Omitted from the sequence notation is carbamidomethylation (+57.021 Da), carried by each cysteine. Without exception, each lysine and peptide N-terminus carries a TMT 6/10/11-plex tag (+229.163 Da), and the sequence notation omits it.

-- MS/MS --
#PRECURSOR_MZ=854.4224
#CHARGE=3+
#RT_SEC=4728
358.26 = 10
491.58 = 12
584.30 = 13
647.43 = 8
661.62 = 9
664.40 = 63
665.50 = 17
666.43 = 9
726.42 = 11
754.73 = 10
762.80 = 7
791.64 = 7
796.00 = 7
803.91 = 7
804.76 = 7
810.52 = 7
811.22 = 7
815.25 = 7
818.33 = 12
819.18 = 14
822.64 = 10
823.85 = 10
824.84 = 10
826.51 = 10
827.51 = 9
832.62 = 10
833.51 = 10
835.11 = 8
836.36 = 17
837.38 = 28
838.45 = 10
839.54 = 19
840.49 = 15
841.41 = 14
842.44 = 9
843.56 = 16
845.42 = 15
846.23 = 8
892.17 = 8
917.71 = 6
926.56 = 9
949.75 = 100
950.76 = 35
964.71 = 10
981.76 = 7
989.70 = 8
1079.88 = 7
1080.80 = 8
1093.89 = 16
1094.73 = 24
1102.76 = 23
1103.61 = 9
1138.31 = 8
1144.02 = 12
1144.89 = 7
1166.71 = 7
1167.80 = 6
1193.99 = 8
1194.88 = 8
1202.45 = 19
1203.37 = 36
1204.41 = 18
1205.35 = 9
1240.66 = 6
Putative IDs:
1. GAPEQLRPGWWQFDCEVTR [99%]
Modifications: only the fixed ones | Elemental formula: C112[13C]4H170N31[15N]O32S | Error: -1.2 ppm | Precursor neutral mass: 2560.245 Da | Residues the ladder does not order: P3-E4, Q5-R7, P8-W10, C15-V17
Peak labels: 358.26 b2, 491.58 b7++, 584.30 b4, 661.62 b10++, 664.40 y5, 665.50 y5 13C, 754.73 b11++, 818.33 b12++, 892.17 b13++, 926.56 y7, 949.75 b14++, 981.76 b7, 989.70 y15++, 1102.76 y17++, 1138.31 y18++, 1144.02 b17++, 1193.99 b18++, 1240.66 y9

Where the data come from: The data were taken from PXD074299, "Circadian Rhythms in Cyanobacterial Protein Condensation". The sample was obtained from Synechococcus elongatus PCC 7942 = FACHB-805. Conditions of this sample: strain: PCC 7942; time: dawn; extract: insoluble pellet fraction. Cleaved with trypsin. Instrument = Orbitrap Fusion Lumos; fragmentation = CID. The fragment scans are low resolution (about ±0.5 m/z).